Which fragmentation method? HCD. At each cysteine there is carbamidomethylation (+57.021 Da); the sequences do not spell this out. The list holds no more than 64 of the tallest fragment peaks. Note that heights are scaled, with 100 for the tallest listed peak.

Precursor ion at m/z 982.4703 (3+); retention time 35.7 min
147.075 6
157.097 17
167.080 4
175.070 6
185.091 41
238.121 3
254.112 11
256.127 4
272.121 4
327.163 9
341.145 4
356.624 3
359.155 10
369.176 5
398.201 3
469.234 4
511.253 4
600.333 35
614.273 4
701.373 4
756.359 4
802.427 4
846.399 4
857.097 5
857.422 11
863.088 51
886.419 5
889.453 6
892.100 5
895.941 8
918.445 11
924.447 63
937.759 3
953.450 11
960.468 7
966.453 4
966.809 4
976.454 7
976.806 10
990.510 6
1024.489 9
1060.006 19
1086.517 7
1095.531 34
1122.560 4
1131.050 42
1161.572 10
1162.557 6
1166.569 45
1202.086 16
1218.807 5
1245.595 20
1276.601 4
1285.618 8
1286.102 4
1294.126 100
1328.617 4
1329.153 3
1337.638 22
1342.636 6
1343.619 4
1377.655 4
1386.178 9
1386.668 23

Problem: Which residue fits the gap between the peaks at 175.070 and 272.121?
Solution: Observed 97.051, residue mass 97.053, matched to proline (P).

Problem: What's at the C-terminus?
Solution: The residue is lysine (K).

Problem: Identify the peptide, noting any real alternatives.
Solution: SSPSPSAAAAAQEVRSATDGNTSTTPPTSAK
Match confidence: very strong

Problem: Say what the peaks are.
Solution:
147.075  a2
157.097  internal SP-CO
167.080  internal SP-H2O
175.070  b2
185.091  internal SP
254.112  b3-H2O
256.127  internal PSA
272.121  b3
327.163  internal PSAA
341.145  b4-H2O
359.155  b4
369.176  internal SPSP
398.201  internal PSAAA
511.253  internal PSPSAA
600.333  y6
614.273  b7
701.373  y7
756.359  b9
802.427  y8
846.399  y17²⁺
889.453  y9
892.100  y28³⁺
895.941  y18²⁺
924.447  y29³⁺
960.468  y19²⁺
976.454  parent-H2O³⁺
976.806  parent-NH3³⁺
990.510  y10
1024.489  y20²⁺
1060.006  y21²⁺
1086.517  y22-H2O²⁺
1095.531  y22²⁺
1122.560  y23-NH3²⁺
1131.050  y23²⁺
1161.572  y12
1166.569  y24²⁺
1202.086  y25²⁺
1245.595  y26²⁺
1276.601  y13
1285.618  y27-NH3²⁺
1294.126  y27²⁺
1329.153  y28-NH3²⁺
1337.638  y28²⁺
1377.655  y14
1386.178  y29²⁺
1386.668  y29²⁺ isotope